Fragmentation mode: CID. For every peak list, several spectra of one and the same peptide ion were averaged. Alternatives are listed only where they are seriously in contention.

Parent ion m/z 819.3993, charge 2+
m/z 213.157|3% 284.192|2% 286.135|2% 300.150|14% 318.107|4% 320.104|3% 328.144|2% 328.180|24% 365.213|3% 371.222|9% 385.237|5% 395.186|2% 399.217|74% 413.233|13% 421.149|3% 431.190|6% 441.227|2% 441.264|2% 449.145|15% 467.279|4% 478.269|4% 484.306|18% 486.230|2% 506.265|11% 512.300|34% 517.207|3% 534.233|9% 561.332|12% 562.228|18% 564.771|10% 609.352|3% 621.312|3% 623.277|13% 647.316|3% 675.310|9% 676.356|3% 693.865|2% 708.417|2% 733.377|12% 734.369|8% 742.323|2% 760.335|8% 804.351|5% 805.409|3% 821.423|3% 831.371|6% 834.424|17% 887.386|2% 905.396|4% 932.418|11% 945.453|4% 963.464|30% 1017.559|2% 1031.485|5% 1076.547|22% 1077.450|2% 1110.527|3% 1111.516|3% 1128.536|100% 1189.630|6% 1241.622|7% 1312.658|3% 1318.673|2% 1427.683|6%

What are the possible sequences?
MGMEIIETGDPVAFK - 99%

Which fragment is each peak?
318.107 [int. GME], 320.104 [b3], 365.213 [y3], 421.149 [a4], 431.190 [int. GMEI], 449.145 [b4], 534.233 [a5], 561.332 [y5], 562.228 [b5], 647.316 [a6], 675.310 [b6], 676.356 [y6], 733.377 [y7], 734.369 [y7 isotope], 804.351 [b7], 834.424 [y8], 887.386 [b8-H2O], 905.396 [b8], 945.453 [y9-H2O], 963.464 [y9], 1076.547 [y10], 1077.450 [b10], 1189.630 [y11], 1318.673 [y12]

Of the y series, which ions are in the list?
y3, y5, y6, y7, y8, y9, y10, y11 and y12.

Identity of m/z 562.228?
m/z 562.228 = b5; the first 5 residues (MGMEI), charge 1+.

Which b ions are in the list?
b3, b4, b5, b6, b7, b8 and b10.